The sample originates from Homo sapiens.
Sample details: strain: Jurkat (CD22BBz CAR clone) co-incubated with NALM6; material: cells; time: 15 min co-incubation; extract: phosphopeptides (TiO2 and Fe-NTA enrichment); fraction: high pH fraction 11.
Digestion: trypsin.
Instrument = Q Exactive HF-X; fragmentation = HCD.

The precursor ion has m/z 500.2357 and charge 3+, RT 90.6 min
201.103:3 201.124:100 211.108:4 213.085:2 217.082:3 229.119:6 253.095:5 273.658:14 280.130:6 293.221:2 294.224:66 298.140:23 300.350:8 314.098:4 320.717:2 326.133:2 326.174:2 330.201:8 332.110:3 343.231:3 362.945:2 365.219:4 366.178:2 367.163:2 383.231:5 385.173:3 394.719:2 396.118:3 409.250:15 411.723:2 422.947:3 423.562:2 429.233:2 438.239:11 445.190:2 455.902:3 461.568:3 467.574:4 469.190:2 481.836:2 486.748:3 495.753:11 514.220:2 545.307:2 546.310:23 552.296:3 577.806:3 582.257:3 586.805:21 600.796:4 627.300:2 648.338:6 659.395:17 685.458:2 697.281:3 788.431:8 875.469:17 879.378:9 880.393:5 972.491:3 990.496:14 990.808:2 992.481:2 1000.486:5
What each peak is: y2 +LR(+6.02) (294.224), y3 +D (409.250), y4 +H (546.310), y4++ (273.658), y5 +L (659.395), y5++ (330.201), y6 +E (788.431), y6++ (394.719), y7 +S (875.469), y7++ (438.239), y8 +D (990.496), y8++ (495.753), y9++ +L (552.296), b2 +DI (229.119), b3 +S(+79.97) (396.118), y7-H2O++ (429.233), y8-H2O (972.491), y8-H2O++ (486.748), y10-H3PO4++ (586.805), b2-H2O (211.108), b3-H3PO4 (298.140), a2 (201.124), precursor-H3PO4+++ (467.574), internal-SE (217.082), internal-HD (253.095), internal-DSE-H2O (314.098), internal-DSE (332.110), internal-LHD (366.178), internal-LDSE (445.190)
Sequence: DIS(+79.97)LDSELHDLR(+6.02)
Estimated confidence: 99%
Mass error: +3.0 ppm
Explained intensity: 78%
From protein: Thyroid receptor-interacting protein 11 (TRIP11, Q15643)
Order not shown by the fragments: D1-I2, L11-R12